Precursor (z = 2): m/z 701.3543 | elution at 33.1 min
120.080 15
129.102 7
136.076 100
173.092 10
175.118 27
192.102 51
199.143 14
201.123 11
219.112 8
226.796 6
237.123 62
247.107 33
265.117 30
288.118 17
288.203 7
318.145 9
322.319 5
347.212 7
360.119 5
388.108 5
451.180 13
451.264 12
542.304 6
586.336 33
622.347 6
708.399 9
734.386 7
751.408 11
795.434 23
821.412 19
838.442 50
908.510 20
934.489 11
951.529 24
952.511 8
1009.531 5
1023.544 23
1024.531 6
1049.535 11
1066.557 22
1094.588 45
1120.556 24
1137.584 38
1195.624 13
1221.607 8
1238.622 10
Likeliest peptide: YTADLSEK[Carbamyl]YIR, probability 90%
Formula: C62H96N16O21 | Precursor error: +0.3 ppm | Intensity explained: 63% | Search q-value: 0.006 | Measured neutral mass: 1400.694 Da | Residues the ladder does not order: E7-K8
Ions assigned:
- 136.076: imm. Y
- 173.092: int TA
- 175.118: y1
- 201.123: int LS
- 237.123: a2
- 247.107: b2-H2O
- 265.117: b2
- 288.118: int TAD
- 288.203: y2
- 318.145: b3-H2O
- 451.180: b4
- 451.264: y3
- 734.386: y5-NH3
- 751.408: y5
- 821.412: y6-NH3
- 838.442: y6
- 934.489: y7-NH3
- 951.529: y7
- 1066.557: y8
- 1120.556: y9-NH3
- 1137.584: y9
- 1221.607: y10-NH3
- 1238.622: y10

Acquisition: The biological source of the sample is Olea europaea subsp. europaea. Conditions of this sample: strain: cultivar Galega vulgar, embryogenic line; material: conditioned culture medium (secretome). Enzymatic digestion was performed using trypsin. The mass spectrometer was Orbitrap Exploris 240.